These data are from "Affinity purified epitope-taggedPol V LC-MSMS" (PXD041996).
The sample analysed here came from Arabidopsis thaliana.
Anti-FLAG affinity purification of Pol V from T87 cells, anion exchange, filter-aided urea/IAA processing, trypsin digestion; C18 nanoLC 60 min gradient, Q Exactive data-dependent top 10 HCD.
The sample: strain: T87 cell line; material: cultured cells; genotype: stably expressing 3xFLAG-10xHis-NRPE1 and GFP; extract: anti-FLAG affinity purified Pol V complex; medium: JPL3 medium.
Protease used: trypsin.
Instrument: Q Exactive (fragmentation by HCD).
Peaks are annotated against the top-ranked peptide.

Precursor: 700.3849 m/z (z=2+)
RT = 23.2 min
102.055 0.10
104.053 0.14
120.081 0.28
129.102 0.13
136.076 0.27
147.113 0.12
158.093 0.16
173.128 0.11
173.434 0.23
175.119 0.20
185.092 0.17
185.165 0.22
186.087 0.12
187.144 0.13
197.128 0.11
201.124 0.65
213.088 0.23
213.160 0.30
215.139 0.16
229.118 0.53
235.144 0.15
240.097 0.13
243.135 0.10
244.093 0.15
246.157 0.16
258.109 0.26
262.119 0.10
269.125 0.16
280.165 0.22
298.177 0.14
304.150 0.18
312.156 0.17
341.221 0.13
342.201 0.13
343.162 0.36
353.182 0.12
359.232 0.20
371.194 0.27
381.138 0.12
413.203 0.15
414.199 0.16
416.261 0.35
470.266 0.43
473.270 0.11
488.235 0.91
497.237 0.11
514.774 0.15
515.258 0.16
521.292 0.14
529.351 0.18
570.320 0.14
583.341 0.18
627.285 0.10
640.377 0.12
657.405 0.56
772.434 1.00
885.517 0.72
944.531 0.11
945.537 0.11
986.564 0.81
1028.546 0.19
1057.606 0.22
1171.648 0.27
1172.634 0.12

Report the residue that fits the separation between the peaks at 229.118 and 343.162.
Subtraction gives 114.044, which matches the residue mass of asparagine (N) (114.043).

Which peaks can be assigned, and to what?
{"y(1)": 175.119, "y(2)": 246.157, "y(4)": 416.261, "y(5)": 529.351, "y(6)": 657.405, "y(7)": 772.434, "y(8)": 885.517, "y(9)": 986.564, "y(10)": 1057.606, "y(11)": 1171.648, "b(2)": 229.118, "b(3)": 343.162, "b(4)": 414.199, "y(1)-NH3": 158.093, "y(6)-NH3": 640.377, "b(5)-H2O": 497.237, "a(2)": 201.124, "internal NA": 186.087, "internal TI-CO": 187.144, "internal TI-H2O": 197.128, "internal TI": 215.139, "internal EN": 244.093, "internal IDQL": 470.266, "imm E": 102.055}

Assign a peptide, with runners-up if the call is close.
VENATIDQLGIAR
How sure: 0.99